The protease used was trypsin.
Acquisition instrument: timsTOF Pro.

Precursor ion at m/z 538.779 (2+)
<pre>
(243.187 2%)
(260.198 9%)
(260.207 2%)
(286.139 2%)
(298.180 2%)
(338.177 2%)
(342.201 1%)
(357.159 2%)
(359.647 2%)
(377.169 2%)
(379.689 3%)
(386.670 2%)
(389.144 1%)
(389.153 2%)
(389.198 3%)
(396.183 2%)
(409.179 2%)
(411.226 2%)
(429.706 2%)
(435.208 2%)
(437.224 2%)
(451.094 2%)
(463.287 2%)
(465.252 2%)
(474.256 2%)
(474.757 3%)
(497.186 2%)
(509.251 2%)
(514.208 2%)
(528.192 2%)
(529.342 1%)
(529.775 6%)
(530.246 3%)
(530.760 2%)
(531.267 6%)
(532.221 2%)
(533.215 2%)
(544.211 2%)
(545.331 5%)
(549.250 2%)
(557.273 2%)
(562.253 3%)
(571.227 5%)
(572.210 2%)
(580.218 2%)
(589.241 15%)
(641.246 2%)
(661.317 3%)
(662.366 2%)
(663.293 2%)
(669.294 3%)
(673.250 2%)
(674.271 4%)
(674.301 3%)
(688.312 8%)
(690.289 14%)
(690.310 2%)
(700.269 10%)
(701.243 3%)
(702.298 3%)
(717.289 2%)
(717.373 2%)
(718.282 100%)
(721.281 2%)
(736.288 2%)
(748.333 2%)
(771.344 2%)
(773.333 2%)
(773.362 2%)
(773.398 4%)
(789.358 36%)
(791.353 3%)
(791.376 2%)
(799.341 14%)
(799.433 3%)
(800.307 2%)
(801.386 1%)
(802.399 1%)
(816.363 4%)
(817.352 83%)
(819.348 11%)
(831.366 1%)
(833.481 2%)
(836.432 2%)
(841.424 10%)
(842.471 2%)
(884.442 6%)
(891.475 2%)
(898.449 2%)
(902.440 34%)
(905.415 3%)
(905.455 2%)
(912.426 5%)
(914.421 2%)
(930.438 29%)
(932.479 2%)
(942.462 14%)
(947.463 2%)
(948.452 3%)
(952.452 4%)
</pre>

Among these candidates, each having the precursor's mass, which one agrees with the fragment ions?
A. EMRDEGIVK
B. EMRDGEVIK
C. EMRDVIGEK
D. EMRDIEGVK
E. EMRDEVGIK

Answer: B

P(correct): 0.99
Marked peaks:
718.282 → b6
817.352 → b7
789.358 → a7
902.440 → a8
930.438 → b8
589.241 → b5
690.289 → a6
799.341 → b7-H2O
700.269 → b6-H2O
260.198 → y2
529.775 → prec-H2O²⁺
912.426 → b8-H2O
571.227 → b5-H2O
545.331 → y5
799.433 → y7-NH3
389.198 → a3
572.210 → b5-NH3
286.139 → internal GEV
532.221 → b4
465.252 → y8-H2O²⁺
474.256 → y8²⁺
409.179 → b7²⁺
359.647 → b6²⁺
514.208 → b4-H2O
342.201 → internal EVI